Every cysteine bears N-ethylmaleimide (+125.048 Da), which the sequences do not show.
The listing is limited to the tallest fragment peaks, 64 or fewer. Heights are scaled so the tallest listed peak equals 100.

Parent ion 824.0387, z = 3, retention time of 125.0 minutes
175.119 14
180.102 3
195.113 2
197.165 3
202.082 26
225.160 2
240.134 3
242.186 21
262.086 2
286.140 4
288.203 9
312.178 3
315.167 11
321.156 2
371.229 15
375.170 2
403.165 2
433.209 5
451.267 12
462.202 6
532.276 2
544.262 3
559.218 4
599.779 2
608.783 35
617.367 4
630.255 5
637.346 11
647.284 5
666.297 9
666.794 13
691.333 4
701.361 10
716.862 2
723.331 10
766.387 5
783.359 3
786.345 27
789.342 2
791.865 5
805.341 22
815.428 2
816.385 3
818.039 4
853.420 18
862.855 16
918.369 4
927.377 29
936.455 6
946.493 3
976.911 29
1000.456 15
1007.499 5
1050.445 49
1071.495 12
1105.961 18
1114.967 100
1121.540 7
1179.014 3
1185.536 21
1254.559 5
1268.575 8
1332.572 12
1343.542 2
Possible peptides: {"LKEFVEDYDDERDDSLYYR": 0.99}
Elemental formula: C109H156N26O40 | Calculated mass: 2469.0972 Da | Mass error: -1.2 ppm | Matched intensity: 63% | Backbone bonds with an ion: 13 of 18 | Protein: BcDNA.LD23634 (BcDNA.LD23634, Q9V3Y5) | Protein positions: 495-513 | Organism: Drosophila melanogaster | Neutral mass: 2469.094 Da | Order taken from the database: Y8-D9, R12-D13, S15-Y18
Assignments: 175.119 -> y1, 225.160 -> b2-17, 242.186 -> b2, 321.156 -> y2-17, 371.229 -> b3, 544.262 -> y8(2+), 599.779 -> y9-18(2+), 608.783 -> y9(2+), 617.367 -> b5, 666.297 -> y10(2+), 666.794 -> y10(2+) 13C, 701.361 -> y5, 786.345 -> y18(3+), 805.341 -> y12(2+), 816.385 -> y6, 818.039 -> precursor-18(3+), 862.855 -> y13(2+), 918.369 -> y14-18(2+), 927.377 -> y14(2+), 976.911 -> y15(2+), 1050.445 -> y16(2+), 1105.961 -> y17-18(2+), 1114.967 -> y17(2+), 1179.014 -> y18(2+), 1254.559 -> b10

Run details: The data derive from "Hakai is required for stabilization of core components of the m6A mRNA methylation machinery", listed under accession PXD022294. Derived from Drosophila melanogaster. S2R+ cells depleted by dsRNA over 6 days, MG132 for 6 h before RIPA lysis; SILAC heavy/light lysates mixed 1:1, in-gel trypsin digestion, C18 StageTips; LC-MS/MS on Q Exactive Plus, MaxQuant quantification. Experimental condition: strain: S2R+; material: cells; genotype: control knockdown (lacZ dsRNA). enzyme=trypsin. Acquisition: HCD on Q Exactive Plus.